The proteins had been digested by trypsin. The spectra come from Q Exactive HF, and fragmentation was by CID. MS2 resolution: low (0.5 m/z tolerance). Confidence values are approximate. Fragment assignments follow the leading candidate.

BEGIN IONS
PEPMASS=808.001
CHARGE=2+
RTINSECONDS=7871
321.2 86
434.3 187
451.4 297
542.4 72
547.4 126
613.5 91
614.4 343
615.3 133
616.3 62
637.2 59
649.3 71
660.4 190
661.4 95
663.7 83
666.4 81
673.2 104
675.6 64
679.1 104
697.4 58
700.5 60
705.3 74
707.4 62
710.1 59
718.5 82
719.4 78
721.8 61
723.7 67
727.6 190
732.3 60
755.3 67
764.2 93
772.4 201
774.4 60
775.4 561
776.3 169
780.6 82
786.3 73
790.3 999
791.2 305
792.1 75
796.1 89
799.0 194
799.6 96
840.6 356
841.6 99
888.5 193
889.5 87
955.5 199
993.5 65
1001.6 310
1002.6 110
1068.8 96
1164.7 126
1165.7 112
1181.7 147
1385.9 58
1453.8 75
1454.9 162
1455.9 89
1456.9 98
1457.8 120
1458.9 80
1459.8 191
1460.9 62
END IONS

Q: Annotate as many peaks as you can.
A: 451.4 -> y1 +K(tmtpro) | 614.4 -> y2 +Y | 727.6 -> y3 +L | 840.6 -> y4 +L | 955.5 -> y5 +D | 1068.8 -> y6 +L | 1181.7 -> y7 +L | 434.3 -> b1 +(tmtpro)-E | 547.4 -> b2 +L | 660.4 -> b3 +L | 775.4 -> b4 +D | 888.5 -> b5 +L | 1001.6 -> b6 +L | 1164.7 -> b7 +Y | 799.0 -> parent-H2O 2+ | 615.3 -> y2 isotope | 661.4 -> b3 isotope | 776.3 -> b4 isotope | 841.6 -> y4 isotope | 889.5 -> b5 isotope | 1002.6 -> b6 isotope | 1165.7 -> b7 isotope

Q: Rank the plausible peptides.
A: (tmtpro)-ELLDLLYK(tmtpro)
Chance of being right: 99%

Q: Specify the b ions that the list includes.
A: b1, b2, b3, b4, b5, b6 and b7.

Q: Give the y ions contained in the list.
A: y1, y2, y3, y4, y5, y6 and y7.

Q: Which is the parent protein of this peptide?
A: Adenosine deaminase (ADA, P00813), residues 342 to 349.

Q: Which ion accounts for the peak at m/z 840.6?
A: It is y4 at m/z 840.6: the last 4 residues (LLYK), charge 1+.